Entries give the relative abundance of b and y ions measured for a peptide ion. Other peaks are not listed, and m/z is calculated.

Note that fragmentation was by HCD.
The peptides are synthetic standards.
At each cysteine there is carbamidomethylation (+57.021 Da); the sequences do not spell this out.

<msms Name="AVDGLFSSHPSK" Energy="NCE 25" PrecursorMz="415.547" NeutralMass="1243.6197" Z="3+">
<productMz>147.113 171.113 234.145 286.140 331.198 395.198 451.740 468.257 480.251 537.764 555.289 587.299 642.321 789.389</productMz>
<rel_int>209 614 44 482 368 323 112 59 272 999 120 150 565 791</rel_int>
<label>"y1" "b2" "y2" "b3" "y3" "y7(2+)" "y8(2+)" "y4" "y9(2+)" "y10(2+)" "y5" "y11(2+)" "y6" "y7"</label>
</msms>

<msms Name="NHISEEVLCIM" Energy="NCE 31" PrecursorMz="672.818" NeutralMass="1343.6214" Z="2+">
<productMz>150.058 252.109 263.142 365.193 405.193 423.173 452.225 461.735 536.257 541.750 581.268 710.310 809.379 922.463 1082.494 1195.578</productMz>
<rel_int>103 140 147 208 123 75 47 76 30 39 61 514 999 569 347 21</rel_int>
<label>"y1" "b2" "y2" "b3" "b7(2+)" "y3" "b4" "b8(2+)" "y4" "b9(2+)" "b5" "b6" "b7" "b8" "b9" "b10"</label>
</msms>

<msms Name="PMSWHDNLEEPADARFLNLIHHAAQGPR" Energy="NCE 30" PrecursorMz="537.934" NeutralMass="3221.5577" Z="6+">
<productMz>136.589 175.119 229.101 272.172 316.133 320.139 329.193 329.514 368.696 377.652 434.674 437.226 457.252 491.216 493.768 528.289 543.974 550.310 555.737 567.653 599.326 605.996 607.331 620.259 629.675 632.949 639.271 662.026 663.873 668.785 705.040 708.658 736.385 748.054 754.298 761.817 785.749 868.341 873.444 948.920 981.425 1005.462 1062.484 1110.467 1119.026 1175.568 1239.510 1522.627</productMz>
<rel_int>11 140 199 144 71 54 512 12 841 177 677 993 454 506 173 352 27 106 554 442 999 635 118 522 443 45 68 718 30 25 98 30 830 30 109 39 25 177 331 47 130 35 117 122 32 53 107 22</rel_int>
<label>"y2(2+)" "y1" "b2" "y2" "b3" "b5(2+)" "y3" "y9(3+)" "y7(2+)" "b6(2+)" "b7(2+)" "y8(2+)" "y4" "b8(2+)" "y9(2+)" "y5" "y14(3+)" "y10(2+)" "b9(2+)" "y15(3+)" "y6" "y16(3+)" "y11(2+)" "b10(2+)" "y17(3+)" "b16(3+)" "b5" "y18(3+)" "y12(2+)" "b11(2+)" "y19(3+)" "b18(3+)" "y7" "y20(3+)" "b6" "b13(2+)" "y21(3+)" "b7" "y8" "b16(2+)" "b8" "b17(2+)" "b18(2+)" "b9" "b19(2+)" "b20(2+)" "b10" "b13"</label>
</msms>